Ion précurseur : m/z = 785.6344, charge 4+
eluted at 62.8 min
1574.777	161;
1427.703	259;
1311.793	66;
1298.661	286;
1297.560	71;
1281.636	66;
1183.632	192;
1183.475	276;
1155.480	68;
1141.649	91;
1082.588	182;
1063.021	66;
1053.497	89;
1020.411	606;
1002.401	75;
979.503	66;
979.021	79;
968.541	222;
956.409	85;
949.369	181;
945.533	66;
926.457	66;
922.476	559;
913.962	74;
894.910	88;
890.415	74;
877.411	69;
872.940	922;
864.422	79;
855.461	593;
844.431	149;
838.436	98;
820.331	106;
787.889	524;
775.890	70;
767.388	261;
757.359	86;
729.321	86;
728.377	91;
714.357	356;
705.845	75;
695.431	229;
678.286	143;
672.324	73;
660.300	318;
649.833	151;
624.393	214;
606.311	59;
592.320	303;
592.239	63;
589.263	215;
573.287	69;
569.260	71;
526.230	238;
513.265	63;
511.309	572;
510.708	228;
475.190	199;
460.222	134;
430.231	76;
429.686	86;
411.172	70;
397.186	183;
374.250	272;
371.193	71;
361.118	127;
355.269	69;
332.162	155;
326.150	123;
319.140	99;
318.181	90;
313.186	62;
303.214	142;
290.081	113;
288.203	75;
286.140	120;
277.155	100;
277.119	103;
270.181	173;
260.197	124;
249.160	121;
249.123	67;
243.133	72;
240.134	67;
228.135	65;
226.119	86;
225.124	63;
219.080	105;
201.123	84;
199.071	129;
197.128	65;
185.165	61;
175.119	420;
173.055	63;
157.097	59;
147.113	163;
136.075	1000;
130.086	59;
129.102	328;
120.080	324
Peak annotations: 120.080 is F immonium, 129.102 is internal-VG-CO, 136.075 is Y immonium, 157.097 is internal-VG, 175.119 is y1, 219.080 is b2, 228.135 is internal-NL, 249.123 is internal-FE-CO, 249.160 is internal-YL-CO, 270.181 is internal-LVG, 277.119 is internal-FE, 277.155 is internal-YL, 290.081 is internal-C(cam)E, 303.214 is y2, 313.186 is internal-ALQ, 318.181 is internal-GLF, 332.162 is b3, 361.118 is internal-EAC(cam), 371.193 is internal-LQE, 374.250 is y3, 460.222 is b4, 511.309 is y4, 589.263 is b5, 592.320 is y10 2+, 624.393 is y5, 649.833 is y11 2+, 660.300 is b6, 695.431 is y6, 705.845 is y12-NH3 2+, 714.357 is y12 2+, 787.889 is y13 2+, 820.331 is b7, 838.436 is y7-NH3, 844.431 is y14 2+, 855.461 is y7, 864.422 is y15-NH3 2+, 872.940 is y15 2+, 913.962 is y16-NH3 2+, 922.476 is y16 2+, 949.369 is b8, 956.409 is b9-CH4SO, 968.541 is y8, 979.021 is y17 2+, 1002.401 is b9-H2O, 1020.411 is b9, 1082.588 is y9, 1155.480 is a10, 1183.475 is b10, 1183.632 is y10, 1281.636 is y11-NH3, 1298.661 is y11, 1427.703 is y12, 1574.777 is y13
Top hit: M(ox)ALQEAC(cam)EAYLVGLFEDTNLC(cam)AIHAKR
Posterior probability: 99%
Mass error: +4.7 ppm
Intensity explained: 73%
Protein: Histone H3.1 (H3C1, P68431)
Taxon: Homo sapiens
Order not fixed by the main ion series: M1-A2

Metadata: The biological source of the sample is Homo sapiens. Sample details: clinical group: histologically normal; time: fetal; material: testis; extract: basic reversed-phase peptide fractionation; method: basic reversed-phase fractionation, LTQ Orbitrap Elite; fraction: 26. Note that fragmentation was by HCD.